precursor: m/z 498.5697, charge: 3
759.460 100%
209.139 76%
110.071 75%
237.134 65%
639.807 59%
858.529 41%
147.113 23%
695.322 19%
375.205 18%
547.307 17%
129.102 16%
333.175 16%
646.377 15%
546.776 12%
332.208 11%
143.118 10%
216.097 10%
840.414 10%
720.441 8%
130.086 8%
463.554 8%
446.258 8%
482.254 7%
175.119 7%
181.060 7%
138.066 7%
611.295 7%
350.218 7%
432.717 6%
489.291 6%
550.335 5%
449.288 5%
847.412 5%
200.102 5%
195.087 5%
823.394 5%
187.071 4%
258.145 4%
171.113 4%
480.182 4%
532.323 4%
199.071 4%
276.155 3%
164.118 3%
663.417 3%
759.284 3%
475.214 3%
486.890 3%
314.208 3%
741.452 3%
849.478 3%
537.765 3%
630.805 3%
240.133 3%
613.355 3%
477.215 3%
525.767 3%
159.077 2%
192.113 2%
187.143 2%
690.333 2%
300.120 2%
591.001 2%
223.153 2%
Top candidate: SQGEEVDFARAER
How sure: confident, 99%
Elemental formula: C61H96N20O24
Calculated mass: 1492.6906 Da
Matched intensity: 18%
Bond coverage: 6 of 12
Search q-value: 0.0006
From protein: N(G),N(G)-dimethylarginine dimethylaminohydrolase 1 (Ddah1, Q9CWS0)
Residues: 33-45
Protein's organism: Mus musculus
Observed mass: 1492.687 Da
Residues the ladder does not order: S1-Q2, D7-E12
Interpreted peaks:
759.460 100% n/a
209.139 76% n/a
110.071 75% n/a
237.134 65% n/a
639.807 59% y(11)^2
858.529 41% n/a
147.113 23% n/a
695.322 19% y(12)-17^2
375.205 18% n/a
547.307 17% n/a
129.102 16% n/a
333.175 16% n/a
646.377 15% n/a
546.776 12% y(9)^2
332.208 11% n/a
143.118 10% n/a
216.097 10% b(2)
840.414 10% n/a
720.441 8% n/a
130.086 8% n/a
463.554 8% n/a
446.258 8% n/a
482.254 7% y(8)^2
175.119 7% y(1)
181.060 7% n/a
138.066 7% n/a
611.295 7% y(10)^2
350.218 7% n/a
432.717 6% y(7)^2
489.291 6% n/a
550.335 5% n/a
449.288 5% n/a
847.412 5% y(7)-17
200.102 5% n/a
195.087 5% n/a
823.394 5% n/a
187.071 4% n/a
258.145 4% n/a
171.113 4% n/a
480.182 4% n/a
532.323 4% n/a
199.071 4% b(2)-17
276.155 3% n/a
164.118 3% n/a
663.417 3% n/a
759.284 3% n/a
475.214 3% n/a
486.890 3% n/a
314.208 3% n/a
741.452 3% n/a
849.478 3% n/a
537.765 3% y(9)-18^2
630.805 3% y(11)-18^2
240.133 3% n/a
613.355 3% n/a
477.215 3% n/a
525.767 3% n/a
159.077 2% n/a
192.113 2% n/a
187.143 2% n/a
690.333 2% n/a
300.120 2% n/a
591.001 2% n/a
223.153 2% n/a
Apparently also in the isolation window: HVLVTLGEK (2+), giving y(1) 147.11; b(2) 237.13; y(2) 276.16; y(3) 333.18; b(3) 350.22; y(4) 446.26; b(4) 449.29; y(5) 547.31; b(5) 550.34; y(6) 646.38; b(6) 663.42; b(7) 720.44; y(7) 759.46; b(8) 849.48; y(8) 858.53

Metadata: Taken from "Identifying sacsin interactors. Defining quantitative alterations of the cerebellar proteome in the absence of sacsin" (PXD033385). Organisms in this study: Homo sapiens and Mus musculus. Conditions of this sample: strain: C57BL/6; material: cerebellum; genotype: wild type; extract: whole tissue lysate (8 M urea); method: Orbitrap Exploris 480. Digestion: trypsin. Note that fragmentation was by HCD.